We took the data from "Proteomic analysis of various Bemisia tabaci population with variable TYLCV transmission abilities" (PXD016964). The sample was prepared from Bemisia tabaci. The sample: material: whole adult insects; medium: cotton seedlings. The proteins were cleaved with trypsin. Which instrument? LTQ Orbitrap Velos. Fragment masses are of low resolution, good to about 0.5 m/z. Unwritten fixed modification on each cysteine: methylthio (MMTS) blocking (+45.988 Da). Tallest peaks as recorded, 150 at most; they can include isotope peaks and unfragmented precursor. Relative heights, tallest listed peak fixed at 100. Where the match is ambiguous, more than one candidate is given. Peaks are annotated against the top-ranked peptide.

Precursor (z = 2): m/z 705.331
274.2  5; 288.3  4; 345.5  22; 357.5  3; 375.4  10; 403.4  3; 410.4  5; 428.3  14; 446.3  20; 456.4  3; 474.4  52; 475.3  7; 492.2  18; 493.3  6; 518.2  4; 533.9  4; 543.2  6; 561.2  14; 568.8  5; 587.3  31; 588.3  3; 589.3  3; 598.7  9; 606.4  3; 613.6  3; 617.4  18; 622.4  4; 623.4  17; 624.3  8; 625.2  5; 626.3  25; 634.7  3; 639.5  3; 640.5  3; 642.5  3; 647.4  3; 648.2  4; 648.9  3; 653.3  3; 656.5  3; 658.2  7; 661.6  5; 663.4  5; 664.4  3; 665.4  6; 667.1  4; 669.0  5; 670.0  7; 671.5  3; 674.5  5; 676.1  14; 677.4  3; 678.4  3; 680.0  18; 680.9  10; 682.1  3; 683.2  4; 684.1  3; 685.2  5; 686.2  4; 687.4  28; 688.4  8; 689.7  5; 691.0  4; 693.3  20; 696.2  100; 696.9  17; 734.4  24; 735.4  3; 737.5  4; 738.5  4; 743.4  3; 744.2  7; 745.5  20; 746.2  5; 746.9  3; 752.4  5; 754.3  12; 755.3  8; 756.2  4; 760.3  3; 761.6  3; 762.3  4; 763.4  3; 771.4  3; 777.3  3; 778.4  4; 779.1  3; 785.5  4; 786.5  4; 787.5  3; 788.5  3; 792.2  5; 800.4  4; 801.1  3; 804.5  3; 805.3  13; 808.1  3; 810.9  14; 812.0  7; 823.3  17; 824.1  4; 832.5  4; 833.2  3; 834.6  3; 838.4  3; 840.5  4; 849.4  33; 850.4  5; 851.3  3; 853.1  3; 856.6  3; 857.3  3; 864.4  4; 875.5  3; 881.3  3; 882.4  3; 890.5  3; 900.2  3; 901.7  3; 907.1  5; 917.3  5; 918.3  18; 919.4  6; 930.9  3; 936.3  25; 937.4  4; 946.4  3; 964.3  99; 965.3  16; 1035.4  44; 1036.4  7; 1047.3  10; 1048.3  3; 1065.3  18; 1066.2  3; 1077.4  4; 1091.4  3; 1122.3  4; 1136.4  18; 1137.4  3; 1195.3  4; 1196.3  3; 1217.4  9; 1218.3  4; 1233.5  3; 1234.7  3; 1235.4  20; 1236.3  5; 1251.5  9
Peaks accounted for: [(446.3, "b5"), (474.4, "y4"), (475.3, "y4+i"), (561.2, "b6"), (587.3, "y5"), (588.3, "y5+i"), (617.4, "y11-H2O^2"), (626.3, "y11^2"), (676.1, "b7"), (696.2, "prec-H2O^2"), (734.4, "y6"), (735.4, "y6+i"), (805.3, "b8-H2O"), (823.3, "b8"), (824.1, "b8+i"), (849.4, "y7"), (850.4, "y7+i"), (918.3, "b9-H2O"), (919.4, "b9-H2O+i"), (936.3, "b9"), (937.4, "b9+i"), (946.4, "y8-H2O"), (964.3, "y8"), (965.3, "y8+i"), (1035.4, "y9"), (1036.4, "y9+i"), (1047.3, "b10-H2O"), (1048.3, "b10-H2O+i"), (1065.3, "b10"), (1066.2, "b10+i"), (1122.3, "b11"), (1136.4, "y10"), (1137.4, "y10+i"), (1217.4, "b12-H2O"), (1218.3, "b12-H2O+i"), (1235.4, "b12"), (1236.3, "b12+i"), (1251.5, "y11")]
Call: SADTADDFIEGLR
Estimated probability: 99%
Alternative assignments: none found
Mods: none | Backbone bonds with an ion: 11 of 12 | Protein match: EF-hand domain-containing protein (BEMITA_LOCUS14261, A0A9P0AQQ7) | Protein's organism: Bemisia tabaci | Measured neutral mass: 1408.647 Da